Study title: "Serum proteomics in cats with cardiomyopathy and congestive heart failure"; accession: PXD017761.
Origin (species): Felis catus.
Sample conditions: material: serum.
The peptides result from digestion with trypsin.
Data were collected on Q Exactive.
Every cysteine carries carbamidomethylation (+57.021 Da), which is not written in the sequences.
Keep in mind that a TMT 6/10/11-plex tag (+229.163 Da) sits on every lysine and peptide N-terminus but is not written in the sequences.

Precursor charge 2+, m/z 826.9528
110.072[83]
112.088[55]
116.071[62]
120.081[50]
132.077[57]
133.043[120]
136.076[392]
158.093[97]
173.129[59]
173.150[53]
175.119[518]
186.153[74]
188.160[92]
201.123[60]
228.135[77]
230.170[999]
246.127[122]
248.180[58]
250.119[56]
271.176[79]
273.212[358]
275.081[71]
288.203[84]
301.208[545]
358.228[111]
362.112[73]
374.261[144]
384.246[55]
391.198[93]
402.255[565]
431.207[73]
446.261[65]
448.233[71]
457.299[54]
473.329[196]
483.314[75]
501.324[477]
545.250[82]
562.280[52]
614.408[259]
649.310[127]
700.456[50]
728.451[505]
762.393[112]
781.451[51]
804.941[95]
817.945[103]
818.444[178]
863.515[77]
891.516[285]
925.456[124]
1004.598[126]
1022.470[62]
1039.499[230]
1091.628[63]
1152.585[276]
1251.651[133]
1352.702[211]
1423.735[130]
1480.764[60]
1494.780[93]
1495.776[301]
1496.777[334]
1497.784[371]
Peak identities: immonium R-17 (112.088), immonium C(cam) (133.043), immonium Y (136.076), y1-17 (158.093), internal TV-28 (173.129), y1 (175.119), internal TV (201.123), internal LN (228.135), tag ion (230.170), y2-17 (271.176), a1 (273.212), internal NC (275.081), y2 (288.203), b1 (301.208), internal SNC (362.112), a2 (374.261), b2-18 (384.246), internal LNY (391.198), b2 (402.255), y3-17 (431.207), y3 (448.233), a3 (473.329), b3-18 (483.314), b3 (501.324), y4-17 (545.250), y4 (562.280), b4 (614.408), y5 (649.310), a5 (700.456), b5 (728.451), y6 (762.393), precursor-18^2 (817.945), precursor-17^2 (818.444), a6 (863.515), b6 (891.516), y7 (925.456), b7 (1004.598), y8-17 (1022.470), y8 (1039.499), b8 (1091.628), y9 (1152.585), y10 (1251.651), y11 (1352.702)
Possible identities:
1. ATVLNYLSNCIR | 99%
Elemental formula: C69[13C]4H122N19[15N]O21S | Precursor mass error: -0.5 ppm | Explained intensity: 78% | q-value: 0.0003 | Protein: Alpha-2-macroglobulin (A2M, A0ABI7YCN6) | Protein positions: 804-815 | Species: Felis catus | Measured neutral mass: 1651.891 Da